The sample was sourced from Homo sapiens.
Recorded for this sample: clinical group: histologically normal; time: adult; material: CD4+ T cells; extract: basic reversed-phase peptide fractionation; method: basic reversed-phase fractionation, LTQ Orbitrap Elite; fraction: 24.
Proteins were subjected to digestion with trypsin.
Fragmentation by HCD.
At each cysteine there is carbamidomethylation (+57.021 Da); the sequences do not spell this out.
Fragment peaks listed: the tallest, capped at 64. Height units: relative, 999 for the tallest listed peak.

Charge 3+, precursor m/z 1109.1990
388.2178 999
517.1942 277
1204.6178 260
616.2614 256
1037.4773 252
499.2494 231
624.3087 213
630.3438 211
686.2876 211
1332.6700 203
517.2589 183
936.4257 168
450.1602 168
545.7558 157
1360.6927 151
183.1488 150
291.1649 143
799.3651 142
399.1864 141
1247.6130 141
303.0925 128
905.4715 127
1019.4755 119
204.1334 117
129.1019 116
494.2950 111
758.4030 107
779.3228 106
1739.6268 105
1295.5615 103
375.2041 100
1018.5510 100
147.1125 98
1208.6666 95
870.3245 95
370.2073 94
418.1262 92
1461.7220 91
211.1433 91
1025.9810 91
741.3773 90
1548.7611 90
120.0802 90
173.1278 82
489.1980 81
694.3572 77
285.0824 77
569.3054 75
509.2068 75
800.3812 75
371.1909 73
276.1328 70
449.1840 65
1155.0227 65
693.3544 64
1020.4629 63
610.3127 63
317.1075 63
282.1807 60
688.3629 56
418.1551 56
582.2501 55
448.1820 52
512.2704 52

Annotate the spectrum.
{"y1": 147.1125, "y2": 204.1334, "y3": 291.1649, "y4": 388.2178, "y5": 517.2589, "y6": 630.3438, "y7": 758.4030, "y8": 905.4715, "y9": 1018.5510, "y11": 1204.6178, "y13": 1332.6700, "b3": 303.0925, "b4": 450.1602, "b6": 686.2876, "b7": 799.3651, "b8": 936.4257, "b9": 1037.4773, "b11": 1247.6130, "b11^2": 624.3087, "b12": 1360.6927, "b14": 1548.7611, "b19^2": 1025.9810, "y1-H2O": 129.1019, "y4-H2O": 370.2073, "y4-NH3": 371.1909, "y5-H2O": 499.2494, "y7-NH3": 741.3773, "b3-H2O": 285.0824, "b9-H2O": 1019.4755, "int(PI-CO)": 183.1488, "int(PI)": 211.1433, "int(FQ)": 276.1328, "int(SND)": 317.1075, "int(TSND)": 418.1551, "F immonium": 120.0802}

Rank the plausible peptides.
(+43.01)-DSGFVHIHTPIITSNDSEGAGELFQLEPSGK
Confidence: firm

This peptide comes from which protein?
Asparaginyl-tRNA synthetase (NARS2, Q96I59), residues 172 to 202.

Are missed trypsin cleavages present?
None were missed.